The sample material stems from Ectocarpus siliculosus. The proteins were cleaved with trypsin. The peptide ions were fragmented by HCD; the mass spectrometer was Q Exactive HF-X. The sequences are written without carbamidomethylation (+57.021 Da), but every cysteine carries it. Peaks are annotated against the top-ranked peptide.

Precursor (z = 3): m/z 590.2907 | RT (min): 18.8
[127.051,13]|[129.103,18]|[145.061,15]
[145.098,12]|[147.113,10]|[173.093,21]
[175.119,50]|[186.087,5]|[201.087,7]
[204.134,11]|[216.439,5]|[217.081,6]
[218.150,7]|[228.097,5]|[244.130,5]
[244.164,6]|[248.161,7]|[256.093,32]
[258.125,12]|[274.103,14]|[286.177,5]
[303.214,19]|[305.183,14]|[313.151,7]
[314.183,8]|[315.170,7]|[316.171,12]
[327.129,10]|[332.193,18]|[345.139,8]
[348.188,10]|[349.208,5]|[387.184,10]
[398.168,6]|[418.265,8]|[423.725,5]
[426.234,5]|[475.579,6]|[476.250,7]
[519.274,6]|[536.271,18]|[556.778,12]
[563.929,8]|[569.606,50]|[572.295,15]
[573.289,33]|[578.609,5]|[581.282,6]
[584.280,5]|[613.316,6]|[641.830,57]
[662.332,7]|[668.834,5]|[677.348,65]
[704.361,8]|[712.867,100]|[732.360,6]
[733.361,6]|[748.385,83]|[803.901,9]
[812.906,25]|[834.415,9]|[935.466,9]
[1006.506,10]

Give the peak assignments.
m/z 712.867: y(12)^2
m/z 748.385: y(13)^2
m/z 677.348: y(11)^2
m/z 641.830: y(10)^2
m/z 175.119: y(1)
m/z 256.093: b(3)-H2O
m/z 812.906: y(14)^2
m/z 173.093: int EA-CO
m/z 303.214: y(2)
m/z 145.061: b(2)
m/z 274.103: b(3)
m/z 127.051: b(2)-H2O
m/z 556.778: y(8)^2
m/z 327.129: b(4)-H2O
m/z 803.901: y(14)-H2O^2
m/z 345.139: b(4)
m/z 201.087: int EA
m/z 398.168: b(5)-H2O
m/z 613.316: y(9)^2
m/z 217.081: int SE
m/z 423.725: y(6)^2
m/z 668.834: y(11)-NH3^2

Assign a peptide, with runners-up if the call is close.
GSEAAAGIHEEREEKR (confidence 99%)